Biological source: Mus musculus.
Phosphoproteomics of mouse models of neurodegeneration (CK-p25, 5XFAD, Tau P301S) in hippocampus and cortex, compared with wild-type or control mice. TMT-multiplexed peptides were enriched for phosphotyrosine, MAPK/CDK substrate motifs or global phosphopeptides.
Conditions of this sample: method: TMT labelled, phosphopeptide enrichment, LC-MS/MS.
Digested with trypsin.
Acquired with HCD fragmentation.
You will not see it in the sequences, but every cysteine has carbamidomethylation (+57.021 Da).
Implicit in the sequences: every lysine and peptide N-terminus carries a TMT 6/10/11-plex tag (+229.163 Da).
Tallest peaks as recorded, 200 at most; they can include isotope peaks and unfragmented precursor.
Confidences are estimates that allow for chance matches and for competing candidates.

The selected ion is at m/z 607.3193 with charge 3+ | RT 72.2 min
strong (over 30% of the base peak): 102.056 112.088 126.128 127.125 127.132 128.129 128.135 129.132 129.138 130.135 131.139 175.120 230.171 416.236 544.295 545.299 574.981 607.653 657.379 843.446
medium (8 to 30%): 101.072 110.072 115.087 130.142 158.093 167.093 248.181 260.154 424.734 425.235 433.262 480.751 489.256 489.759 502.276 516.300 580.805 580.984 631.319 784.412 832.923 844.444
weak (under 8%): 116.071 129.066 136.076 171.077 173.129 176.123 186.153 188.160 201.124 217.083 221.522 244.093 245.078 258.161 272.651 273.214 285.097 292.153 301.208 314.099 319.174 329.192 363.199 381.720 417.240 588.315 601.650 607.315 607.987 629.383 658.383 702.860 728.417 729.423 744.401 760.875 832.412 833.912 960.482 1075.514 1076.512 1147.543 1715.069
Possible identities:
1. ADQLADESLESTRR [confident]
Modified residues: only the fixed ones | Theoretical neutral mass: 1818.9275 Da | Error: +4.7 ppm | Share of listed intensity explained: 76% | Cleavages seen: 9 of 13 | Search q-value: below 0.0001 | Source protein: Synaptosomal-associated protein 25 (Snap25, P60879) | Residues: 18-31 | Precursor neutral mass: 1818.936 Da | Stretches of unproven order: S8-E10, S11-R13
Peak assignments: 175.12 y1; 544.30 b3; 127.13 reporter ion; 129.14 reporter ion; 126.13 reporter ion; 130.14 reporter ion; 129.13 reporter ion; 128.13 reporter ion; 416.24 b2; 127.13 reporter ion; 131.14 reporter ion; 230.17 whole tag; 128.14 reporter ion; 102.06 imm. E; 112.09 imm. R-NH3; 545.30 b3 M+1; 843.45 b6; 657.38 b4; 130.14 reporter ion; 844.44 b6 M+1; 158.09 y1-NH3; 502.28 y4-NH3; 631.32 y5-NH3; 424.73 y7^2+; 101.07 imm. Q; 425.24 y7^2+ M+1; 516.30 a3; 260.15 y4^2+; 489.26 y8^2+; 244.09 int(DQ); 629.38 a4; 173.13 int(SL-CO); 1076.51 y9-NH3 M+1; 417.24 b2 M+1; 728.42 b5; 245.08 int(DE); 729.42 b5 M+1; 301.21 b1; 960.48 y8-NH3; 744.40 y6-NH3; 1075.51 y9-NH3; 217.08 int(ES); 702.86 y12^2+; 658.38 b4 M+1; 176.12 y1 M+1; 607.32 p^3+; 273.21 a1; 201.12 int(SL)